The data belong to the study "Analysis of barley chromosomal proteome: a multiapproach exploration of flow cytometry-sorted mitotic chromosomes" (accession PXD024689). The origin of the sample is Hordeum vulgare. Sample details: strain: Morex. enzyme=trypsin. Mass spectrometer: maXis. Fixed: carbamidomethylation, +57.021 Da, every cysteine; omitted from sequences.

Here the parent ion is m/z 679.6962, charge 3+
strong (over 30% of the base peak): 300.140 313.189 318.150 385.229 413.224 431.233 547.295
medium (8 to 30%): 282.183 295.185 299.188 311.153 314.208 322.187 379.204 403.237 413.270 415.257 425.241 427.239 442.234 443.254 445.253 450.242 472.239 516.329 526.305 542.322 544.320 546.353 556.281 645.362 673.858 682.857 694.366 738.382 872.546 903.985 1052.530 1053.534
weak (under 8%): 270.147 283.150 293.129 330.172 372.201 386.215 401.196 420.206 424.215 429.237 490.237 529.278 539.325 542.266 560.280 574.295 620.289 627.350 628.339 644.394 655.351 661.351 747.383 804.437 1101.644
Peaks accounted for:
379.20  y(3)
450.24  y(4)
547.30  y(5)
694.37  y(6)
1052.53  y(9)
682.86  y(12)++
747.38  y(13)++
903.99  y(16)++
318.15  b(3)
431.23  b(4)
544.32  b(5)
529.28  y(5)-H2O
673.86  y(12)-H2O++
738.38  y(13)-H2O++
300.14  b(3)-H2O
413.22  b(4)-H2O
526.31  b(5)-H2O
655.35  b(6)-H2O
516.33  a(5)
313.19  internal PSK
314.21  internal SIL
442.23  internal EPSK
443.25  internal SILE
Candidate: MVSILEPSKPNFFPAMTK
Reliability: 0.99
Runners-up: none in contention
Modifications: none
Error: +9.5 ppm
Bonds covered: 10 of 17
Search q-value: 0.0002
Neutral mass: 2036.067 Da